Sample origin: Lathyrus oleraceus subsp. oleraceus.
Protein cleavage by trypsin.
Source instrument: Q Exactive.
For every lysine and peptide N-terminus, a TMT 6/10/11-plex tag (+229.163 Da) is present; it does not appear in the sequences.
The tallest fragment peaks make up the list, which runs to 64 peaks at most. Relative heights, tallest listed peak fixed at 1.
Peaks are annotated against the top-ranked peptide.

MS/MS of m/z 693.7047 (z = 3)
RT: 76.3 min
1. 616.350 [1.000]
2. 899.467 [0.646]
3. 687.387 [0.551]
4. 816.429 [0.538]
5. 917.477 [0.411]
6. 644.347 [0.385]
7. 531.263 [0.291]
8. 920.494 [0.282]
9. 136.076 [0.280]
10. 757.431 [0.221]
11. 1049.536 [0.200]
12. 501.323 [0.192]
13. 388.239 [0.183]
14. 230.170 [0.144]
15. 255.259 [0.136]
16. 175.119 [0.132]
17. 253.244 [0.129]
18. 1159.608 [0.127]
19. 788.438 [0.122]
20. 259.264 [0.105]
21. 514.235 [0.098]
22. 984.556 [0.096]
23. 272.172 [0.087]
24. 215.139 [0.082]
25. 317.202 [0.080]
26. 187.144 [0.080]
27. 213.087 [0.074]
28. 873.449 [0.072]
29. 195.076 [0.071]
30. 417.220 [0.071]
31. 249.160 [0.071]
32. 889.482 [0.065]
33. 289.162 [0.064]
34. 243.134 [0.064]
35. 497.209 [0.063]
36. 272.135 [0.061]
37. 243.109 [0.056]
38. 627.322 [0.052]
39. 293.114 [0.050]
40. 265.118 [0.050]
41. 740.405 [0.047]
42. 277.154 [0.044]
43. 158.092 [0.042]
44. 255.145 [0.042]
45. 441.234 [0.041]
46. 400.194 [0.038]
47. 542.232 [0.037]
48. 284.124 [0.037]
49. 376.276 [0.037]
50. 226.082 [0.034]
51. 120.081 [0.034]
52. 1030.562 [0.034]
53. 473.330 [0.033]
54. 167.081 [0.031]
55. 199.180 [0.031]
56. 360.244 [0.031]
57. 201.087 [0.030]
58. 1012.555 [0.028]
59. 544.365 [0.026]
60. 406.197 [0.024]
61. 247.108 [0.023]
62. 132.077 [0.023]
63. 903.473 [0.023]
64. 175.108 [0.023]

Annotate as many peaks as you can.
{"y1 +R": 175.119, "y2 +N": 289.162, "y3 +Q": 417.220, "y4 +N": 531.263, "y5 +I": 644.347, "y6 +L": 757.431, "y7 +Y": 920.494, "y8 +E": 1049.536, "b1 +S": 317.202, "b2 +A": 388.239, "b3 +L": 501.323, "b4 +D": 616.350, "b5 +A": 687.387, "b6 +E": 816.429, "b7 +T": 917.477, "b8 +L": 1030.562, "b9 +E": 1159.608, "y1-17": 158.092, "y2-17": 272.135, "y3-17": 400.194, "y4-17": 514.235, "y5-17": 627.322, "y6-17": 740.405, "y7-17": 903.473, "b7-18": 899.467, "b8-18": 1012.555, "a2": 360.244, "a3": 473.330, "a6": 788.438, "a7": 889.482, "TL-28 internal": 187.144, "AE internal": 201.087, "TL internal": 215.139, "NQ internal": 243.109, "LE internal": 243.134, "YL-28 internal": 249.160, "EY-28 internal": 265.118, "YL internal": 277.154, "EY internal": 293.114, "LEY internal": 406.197, "imm(Y)": 136.076, "whole tag": 230.170}

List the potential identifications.
SALDAETLEYLINQNR (very high)

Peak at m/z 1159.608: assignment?
m/z 1159.608: b9, the first 9 residues (SALDAETLE), charge 1+.

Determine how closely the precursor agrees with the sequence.
The theoretical m/z is 693.7022, which gives an error of +3.6 ppm.

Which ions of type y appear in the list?
y1, y2, y3, y4, y5, y6, y7 and y8.

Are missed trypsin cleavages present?
The peptide contains none.